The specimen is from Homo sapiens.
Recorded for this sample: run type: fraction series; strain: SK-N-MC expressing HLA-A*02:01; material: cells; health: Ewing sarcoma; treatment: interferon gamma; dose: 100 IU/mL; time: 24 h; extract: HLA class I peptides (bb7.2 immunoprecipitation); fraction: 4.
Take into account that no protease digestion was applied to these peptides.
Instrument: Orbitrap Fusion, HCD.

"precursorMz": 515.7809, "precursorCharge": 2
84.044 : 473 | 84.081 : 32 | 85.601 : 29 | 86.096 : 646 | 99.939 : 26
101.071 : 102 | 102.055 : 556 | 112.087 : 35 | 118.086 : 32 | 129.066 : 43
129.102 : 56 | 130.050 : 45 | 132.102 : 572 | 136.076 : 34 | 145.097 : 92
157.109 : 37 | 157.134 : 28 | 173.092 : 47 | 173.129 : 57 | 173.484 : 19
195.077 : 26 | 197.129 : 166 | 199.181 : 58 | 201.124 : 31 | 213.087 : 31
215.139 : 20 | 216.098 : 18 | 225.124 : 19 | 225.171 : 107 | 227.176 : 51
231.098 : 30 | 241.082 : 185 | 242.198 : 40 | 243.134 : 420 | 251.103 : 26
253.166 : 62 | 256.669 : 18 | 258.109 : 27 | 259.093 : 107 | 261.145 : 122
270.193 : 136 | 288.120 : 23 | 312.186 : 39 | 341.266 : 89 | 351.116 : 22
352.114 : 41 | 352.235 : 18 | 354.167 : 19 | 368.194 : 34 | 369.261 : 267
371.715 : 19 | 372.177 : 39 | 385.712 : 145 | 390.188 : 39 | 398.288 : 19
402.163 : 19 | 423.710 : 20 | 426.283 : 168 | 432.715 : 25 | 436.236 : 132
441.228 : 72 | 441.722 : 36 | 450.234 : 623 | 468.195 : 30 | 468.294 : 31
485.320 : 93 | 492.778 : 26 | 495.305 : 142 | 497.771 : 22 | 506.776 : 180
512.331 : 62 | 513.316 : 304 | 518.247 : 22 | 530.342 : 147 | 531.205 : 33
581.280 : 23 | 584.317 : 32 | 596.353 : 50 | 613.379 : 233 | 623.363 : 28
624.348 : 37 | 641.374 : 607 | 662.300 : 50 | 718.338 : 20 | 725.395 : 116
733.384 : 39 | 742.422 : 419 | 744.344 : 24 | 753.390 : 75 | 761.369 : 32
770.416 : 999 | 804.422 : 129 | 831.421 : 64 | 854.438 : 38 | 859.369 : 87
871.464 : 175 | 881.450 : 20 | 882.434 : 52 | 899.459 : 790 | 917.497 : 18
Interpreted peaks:
ion	m/z
b7	770.416
b8	899.459
immonium L/I	86.096
b8(2+)	450.234
b6	641.374
y1	132.102
immonium E	102.055
immonium E-18	84.044
y2-18	243.134
a7	742.422
b5	513.316
b3	369.261
a6	613.379
EE-18 internal	241.082
parent-18(2+)	506.776
a8	871.464
b4	426.283
b7(2+)	385.712
b5-18	495.305
b2	270.193
y2	261.145
EE internal	259.093
immonium Q	101.071
a5	485.320
a3	341.266
b7-17	753.390
b8-18(2+)	441.228
b2-17	253.166
b8-17	882.434
y6	662.300
a2	242.198
b6-18(2+)	312.186
y3-18	372.177
y3	390.188
b6-17	624.348
b8-17(2+)	441.722
immonium R-17	112.087
y7	761.369
EE-28 internal	231.098
b6-18	623.363
QE internal	258.109
y7-17	744.344
y4	518.247
b8-18	881.450
GSQE internal	402.163
a4	398.288
SQ internal	216.098
b3-17	352.235
Likeliest peptide: RLVGSQEEL (near certain)
Formula: C43H75N13O16
Theoretical neutral mass: 1029.5455 Da
Intensity explained: 79%
Cleavages seen: 7 of 8
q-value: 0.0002
From protein: 26S proteasome non-ATPase regulatory subunit 2 (PSMD2, Q13200)
Location: 143-151
Species: Homo sapiens
Stretches of unproven order: R1-L2